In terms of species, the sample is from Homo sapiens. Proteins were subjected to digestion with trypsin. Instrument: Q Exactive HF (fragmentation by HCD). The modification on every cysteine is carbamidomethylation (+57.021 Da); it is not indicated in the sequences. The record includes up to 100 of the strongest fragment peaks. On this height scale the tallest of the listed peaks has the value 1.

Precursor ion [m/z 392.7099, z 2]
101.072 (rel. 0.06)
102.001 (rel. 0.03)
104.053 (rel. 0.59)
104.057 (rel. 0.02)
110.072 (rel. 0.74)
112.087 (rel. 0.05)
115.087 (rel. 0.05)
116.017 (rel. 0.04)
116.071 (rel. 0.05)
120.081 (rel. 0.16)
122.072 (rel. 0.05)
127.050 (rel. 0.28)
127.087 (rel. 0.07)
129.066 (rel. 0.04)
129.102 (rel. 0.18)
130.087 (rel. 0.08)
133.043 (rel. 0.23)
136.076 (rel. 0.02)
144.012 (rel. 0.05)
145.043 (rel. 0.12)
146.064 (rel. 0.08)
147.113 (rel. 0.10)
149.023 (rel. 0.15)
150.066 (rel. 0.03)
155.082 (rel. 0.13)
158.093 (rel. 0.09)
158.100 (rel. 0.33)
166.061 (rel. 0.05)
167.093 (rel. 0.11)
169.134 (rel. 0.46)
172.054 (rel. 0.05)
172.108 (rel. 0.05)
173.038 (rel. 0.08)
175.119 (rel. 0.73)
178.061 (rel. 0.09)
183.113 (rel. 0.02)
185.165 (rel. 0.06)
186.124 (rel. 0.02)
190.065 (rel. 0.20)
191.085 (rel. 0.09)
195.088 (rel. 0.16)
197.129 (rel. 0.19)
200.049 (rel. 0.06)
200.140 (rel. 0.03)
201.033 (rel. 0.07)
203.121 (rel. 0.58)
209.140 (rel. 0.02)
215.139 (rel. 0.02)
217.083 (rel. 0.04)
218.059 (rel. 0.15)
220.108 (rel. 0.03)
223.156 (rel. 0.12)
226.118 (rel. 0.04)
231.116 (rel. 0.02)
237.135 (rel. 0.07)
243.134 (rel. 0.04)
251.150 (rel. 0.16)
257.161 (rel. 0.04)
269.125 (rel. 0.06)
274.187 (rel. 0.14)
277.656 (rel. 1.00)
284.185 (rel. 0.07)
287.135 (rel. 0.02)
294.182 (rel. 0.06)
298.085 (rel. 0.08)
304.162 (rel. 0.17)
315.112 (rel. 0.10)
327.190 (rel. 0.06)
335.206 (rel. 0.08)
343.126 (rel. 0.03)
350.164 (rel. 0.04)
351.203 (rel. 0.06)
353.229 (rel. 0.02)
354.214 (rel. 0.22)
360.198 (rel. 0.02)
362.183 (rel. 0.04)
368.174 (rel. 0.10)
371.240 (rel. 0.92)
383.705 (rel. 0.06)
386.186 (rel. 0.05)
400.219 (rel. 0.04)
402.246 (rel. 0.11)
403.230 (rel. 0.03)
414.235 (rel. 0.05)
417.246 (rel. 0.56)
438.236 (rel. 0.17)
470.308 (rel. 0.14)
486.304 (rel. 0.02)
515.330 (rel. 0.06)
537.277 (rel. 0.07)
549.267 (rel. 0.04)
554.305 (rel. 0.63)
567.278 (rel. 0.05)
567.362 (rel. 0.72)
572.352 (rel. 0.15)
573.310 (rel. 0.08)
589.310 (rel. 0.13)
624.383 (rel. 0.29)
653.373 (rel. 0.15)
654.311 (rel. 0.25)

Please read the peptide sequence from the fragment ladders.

Precursor: m/z 392.7099; charge: 2+; neutral mass: 783.405 Da.

The y series goes from the C-terminus, and its starting value is water plus a proton (19.018):
y1 175.119: +156.101 = R
y2 274.187: +99.068 = V
y3 371.240: +97.053 = P
y4 470.308: +99.068 = V
y5 567.362: +97.054 = P
y6 624.383: +57.021 = G
Interval from the last y ion to the full peptide (MH+): 160.03 = C(+57.02)

The b-ion series, read from the N-terminus, with a start of 1.007 (one proton):
b2 218.059: +217.052 = maybe C(+57.02) + G; order not shown
b3 315.112: +97.053 = P

Record: peptide CGPVPVR, matched; mass 783.406 Da, calculated.

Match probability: 0.99
Peak annotations: y(3) at 371.240, y(1) at 175.119, y(5) at 567.362, y(6) at 624.383, a(1) at 133.043, y(3)-NH3 at 354.214, a(2) at 190.065, b(2) at 218.059, y(2) at 274.187, y(4) at 470.308, b(3) at 315.112, y(1)-NH3 at 158.093, y(5)(2+) at 284.185, int(PVP) at 294.182, b(2)-H2O at 200.049, precursor-H2O(2+) at 383.705, int(GPVP) at 351.203, immonium R-NH3 at 112.087, y(2)-NH3 at 257.161, y(3)-H2O at 353.229